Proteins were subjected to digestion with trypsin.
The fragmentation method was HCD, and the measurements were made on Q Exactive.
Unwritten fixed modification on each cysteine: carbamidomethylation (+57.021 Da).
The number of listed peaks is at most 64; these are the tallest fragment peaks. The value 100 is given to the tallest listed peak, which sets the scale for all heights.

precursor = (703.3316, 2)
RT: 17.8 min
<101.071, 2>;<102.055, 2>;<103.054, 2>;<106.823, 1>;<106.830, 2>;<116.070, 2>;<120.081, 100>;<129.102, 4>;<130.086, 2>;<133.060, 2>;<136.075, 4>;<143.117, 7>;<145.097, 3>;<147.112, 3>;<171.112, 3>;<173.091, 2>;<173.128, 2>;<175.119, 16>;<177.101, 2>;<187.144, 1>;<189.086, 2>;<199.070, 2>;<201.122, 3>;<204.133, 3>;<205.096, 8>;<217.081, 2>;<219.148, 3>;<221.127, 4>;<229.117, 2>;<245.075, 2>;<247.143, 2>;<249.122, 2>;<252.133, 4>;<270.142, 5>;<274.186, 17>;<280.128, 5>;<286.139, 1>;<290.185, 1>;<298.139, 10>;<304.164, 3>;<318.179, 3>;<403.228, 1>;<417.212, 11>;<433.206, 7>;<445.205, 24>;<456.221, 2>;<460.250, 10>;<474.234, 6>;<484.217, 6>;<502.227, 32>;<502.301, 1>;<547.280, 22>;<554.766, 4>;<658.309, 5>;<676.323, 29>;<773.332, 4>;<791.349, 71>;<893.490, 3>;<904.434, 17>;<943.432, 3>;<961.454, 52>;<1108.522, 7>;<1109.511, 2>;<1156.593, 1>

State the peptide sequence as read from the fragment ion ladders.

Neutral precursor mass: 1404.649 Da, from m/z 703.3316 at charge 2+.

y series, reading in from the C-terminus, initial value water plus a proton (19.018):
y1 175.119: +156.101 = R
y2 274.186: +99.067 = V
y3 403.228: +129.042 = E
y4 460.250: +57.022 = G
y5 547.280: +87.030 = S
y6 676.323: +129.043 = E
y7 791.349: +115.026 = D
y8 904.434: +113.085 = L/I
y9 961.454: +57.020 = G
y10 1108.522: +147.068 = F
The last y ion falls 297.13 short of MH+, which corresponds to an open gap

b series, N-terminal residue first, counted from a proton (1.007):
b? 199.070: +198.063 = an open gap
b? 298.139: +99.069 = V
b? 445.205: +147.066 = F
b? 502.227: +57.022 = G

Together the steps give [gap 198.063]VFGLDESGEVR, with each open stretch written as its mass. Read L as L or I.

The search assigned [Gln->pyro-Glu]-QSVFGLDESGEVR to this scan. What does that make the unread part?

Gap 198.063 -> [Gln->pyro-Glu]-QS (198.064)
Whole peptide: calculated 1404.652 Da, measured 1404.649.

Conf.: firm
Annotated peaks: 175.119 is y1 +R, 274.186 is y2 +V, 403.228 is y3 +E, 460.250 is y4 +G, 547.280 is y5 +S, 676.323 is y6 +E, 791.349 is y7 +D, 904.434 is y8 +L, 961.454 is y9 +G, 1108.522 is y10 +F, 554.766 is y10^2, 199.070 is b2 +[Gln->pyro-Glu]-QS, 298.139 is b3 +V, 445.205 is b4 +F, 502.227 is b5 +G, 658.309 is y6-18, 773.332 is y7-18, 280.128 is b3-18, 484.217 is b5-18, 270.142 is a3, 417.212 is a4, 474.234 is a5, 143.117 is internal-GL-28, 171.112 is internal-GL, 177.101 is internal-FG-28, 189.086 is internal-ES-28, 201.122 is internal-LD-28, 205.096 is internal-FG, 217.081 is internal-ES, 219.148 is internal-VF-28, 229.117 is internal-LD, 245.075 is internal-DE, 247.143 is internal-VF, 286.139 is internal-GLD, 304.164 is internal-VFG, 318.179 is internal-FGL, 433.206 is internal-FGLD, 101.071 is Q immonium, 102.055 is E immonium, 120.081 is F immonium